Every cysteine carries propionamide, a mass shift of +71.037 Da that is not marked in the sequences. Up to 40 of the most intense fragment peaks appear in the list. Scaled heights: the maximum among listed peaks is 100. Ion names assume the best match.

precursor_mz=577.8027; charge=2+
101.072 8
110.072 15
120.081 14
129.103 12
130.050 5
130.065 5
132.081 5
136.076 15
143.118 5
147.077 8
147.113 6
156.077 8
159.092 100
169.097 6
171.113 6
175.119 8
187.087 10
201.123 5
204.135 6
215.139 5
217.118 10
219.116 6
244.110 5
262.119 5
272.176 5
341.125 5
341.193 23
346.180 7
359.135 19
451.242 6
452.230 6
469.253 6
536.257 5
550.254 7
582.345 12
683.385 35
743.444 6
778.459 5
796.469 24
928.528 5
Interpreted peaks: 159.092 (W immonium) | 683.385 (y6) | 796.469 (y7) | 341.193 (y3) | 359.135 (b3) | 110.072 (H immonium) | 129.103 (y1-H2O) | 101.072 (Q immonium) | 147.113 (y1) | 469.253 (y4) | 451.242 (y4-H2O) | 204.135 (y2) | 452.230 (y4-NH3) | 215.139 (int(LT)) | 341.125 (b3-H2O) | 244.110 (int(GW)) | 778.459 (y7-H2O)
Leading candidate: DGWLTIQHGK (near certain)
Elemental formula: C52H79N15O15 | Calculated mass: 1153.5880 Da | Intensity explained: 63% | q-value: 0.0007

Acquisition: Digestion protease: trypsin. Data acquired on Q Exactive.